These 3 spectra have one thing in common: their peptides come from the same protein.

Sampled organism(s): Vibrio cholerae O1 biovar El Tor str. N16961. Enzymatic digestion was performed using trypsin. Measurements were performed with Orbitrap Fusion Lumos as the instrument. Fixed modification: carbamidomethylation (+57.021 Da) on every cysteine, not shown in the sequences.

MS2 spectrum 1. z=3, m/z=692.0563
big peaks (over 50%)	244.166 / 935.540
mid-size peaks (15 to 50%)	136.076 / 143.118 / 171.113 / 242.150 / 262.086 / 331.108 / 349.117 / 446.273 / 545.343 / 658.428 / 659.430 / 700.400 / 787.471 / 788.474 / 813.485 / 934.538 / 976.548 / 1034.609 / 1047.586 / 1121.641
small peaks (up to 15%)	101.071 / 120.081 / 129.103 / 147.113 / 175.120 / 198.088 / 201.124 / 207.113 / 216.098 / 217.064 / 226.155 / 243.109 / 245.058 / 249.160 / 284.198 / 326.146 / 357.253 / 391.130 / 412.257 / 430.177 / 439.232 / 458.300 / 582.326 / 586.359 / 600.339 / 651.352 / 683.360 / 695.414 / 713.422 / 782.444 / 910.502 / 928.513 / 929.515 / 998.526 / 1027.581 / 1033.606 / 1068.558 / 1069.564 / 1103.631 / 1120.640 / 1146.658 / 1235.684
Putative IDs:
1) AVIQSTLSQVAYLNQTLPK, probability 0.99
Annotated peaks: y1+ = 147.113, y2+ = 244.166, y3+ = 357.253, y4+ = 458.300, y5+ = 586.359, y6+ = 700.400, y7+ = 813.485, y8+ = 976.548, y9+ = 1047.586, y10+ = 1146.658, b2+ = 171.113, b3+ = 284.198, b4+ = 412.257, b6+ = 600.339, b7+ = 713.422, b9+ = 928.513, b10+ = 1027.581, y1-H2O+ = 129.103, y2-H2O+ = 226.155, b6-H2O+ = 582.326, b7-H2O+ = 695.414, b8-H2O+ = 782.444, b9-H2O+ = 910.502, a2+ = 143.118, Imm-Q = 101.071, Imm-Y = 136.076, b9+ isotope = 929.515
Probable co-eluting peptide: M[Oxidation]NSVFEIVSLAR/2 at m/z 691.36, with y1+ = 175.120, b2+ = 262.086, b3+ = 349.117, y4+ = 446.273, y5+ = 545.343, y6+ = 658.428, y7+ = 787.471, y8+ = 934.538, y9+ = 1033.606, y10+ = 1120.640

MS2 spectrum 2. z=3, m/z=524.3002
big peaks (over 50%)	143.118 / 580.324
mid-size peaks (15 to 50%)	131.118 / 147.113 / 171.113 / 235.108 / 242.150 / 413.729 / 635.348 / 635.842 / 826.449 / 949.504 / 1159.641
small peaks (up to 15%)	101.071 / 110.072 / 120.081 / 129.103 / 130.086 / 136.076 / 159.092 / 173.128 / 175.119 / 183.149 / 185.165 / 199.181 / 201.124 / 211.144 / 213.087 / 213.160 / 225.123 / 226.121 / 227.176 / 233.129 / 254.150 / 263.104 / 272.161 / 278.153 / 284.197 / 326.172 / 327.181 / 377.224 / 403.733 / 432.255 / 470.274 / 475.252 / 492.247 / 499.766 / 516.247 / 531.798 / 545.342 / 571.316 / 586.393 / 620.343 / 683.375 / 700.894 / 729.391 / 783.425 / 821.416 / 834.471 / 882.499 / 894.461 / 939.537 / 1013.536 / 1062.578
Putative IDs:
1) AVIQPLDTIKDVMK, probability 0.99
Annotated peaks: y1+ = 147.113, y2+ = 278.153, y3+ = 377.224, y4+ = 492.247, y5+ = 620.343, y7+ = 834.471, y8+ = 949.504, y8++ = 475.252, y9+ = 1062.578, y9++ = 531.798, y10+ = 1159.641, y10++ = 580.324, y12++ = 700.894, b2+ = 171.113, b3+ = 284.197, y1-H2O+ = 129.103, y1-NH3+ = 130.086, y10-H2O++ = 571.316, y11-H2O++ = 635.348, y11-NH3++ = 635.842, a2+ = 143.118, int. PL-CO = 183.149, int. VI-CO = 185.165, int. PL = 211.144, int. VI = 213.160, int. IQ = 242.150, int. PLD = 326.172, Imm-Q = 101.071

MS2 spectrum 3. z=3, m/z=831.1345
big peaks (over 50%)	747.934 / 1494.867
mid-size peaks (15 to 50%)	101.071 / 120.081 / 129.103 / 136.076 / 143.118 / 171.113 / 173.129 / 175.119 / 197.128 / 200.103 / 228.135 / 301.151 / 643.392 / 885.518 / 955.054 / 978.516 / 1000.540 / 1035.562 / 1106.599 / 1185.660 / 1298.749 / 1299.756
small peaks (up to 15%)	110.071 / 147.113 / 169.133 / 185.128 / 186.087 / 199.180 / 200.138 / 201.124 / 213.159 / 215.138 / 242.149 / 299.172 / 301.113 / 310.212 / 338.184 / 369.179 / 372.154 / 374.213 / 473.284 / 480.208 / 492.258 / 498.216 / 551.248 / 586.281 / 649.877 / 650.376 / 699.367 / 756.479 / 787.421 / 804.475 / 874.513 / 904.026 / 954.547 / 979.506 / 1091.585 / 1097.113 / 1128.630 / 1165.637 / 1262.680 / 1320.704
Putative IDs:
1) VAQGDLTAQIPVLGKDELGIVAQR, probability 0.99
Annotated peaks: y1+ = 175.119, y3+ = 374.213, y4+ = 473.284, y6+ = 643.392, y7+ = 756.479, y8+ = 885.518, y9+ = 1000.540, y10+ = 1128.630, y11+ = 1185.660, y12+ = 1298.749, y12++ = 649.877, y14+ = 1494.867, y14++ = 747.934, y15++ = 804.475, y17++ = 904.026, y18++ = 954.547, y21++ = 1097.113, b2+ = 171.113, b3+ = 299.172, y9-NH3++ = 492.258, b4-H2O+ = 338.184, b10-H2O+ = 979.506, a2+ = 143.118, int. PV-CO = 169.133, int. QG = 186.087, int. PV = 197.128, int. AQ = 200.103, int. VL = 213.159, int. LT = 215.138, int. QI = 242.149, int. QGD = 301.113, int. TAQ = 301.151, int. IPV = 310.212, int. AQGD = 372.154, Imm-Q = 101.071, y12++ isotope = 650.376, y18++ isotope = 955.054, y12+ isotope = 1299.756

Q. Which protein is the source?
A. Methyl-accepting chemotaxis protein (VC_1248, Q9KSK8).

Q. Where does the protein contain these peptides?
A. AVIQSTLSQVAYLNQTLPK (49-67), AVIQPLDTIKDVMK (208-221), VAQGDLTAQIPVLGKDELGIVAQR (223-246).

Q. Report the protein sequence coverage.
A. 57 of 536 amino acid residues (11%).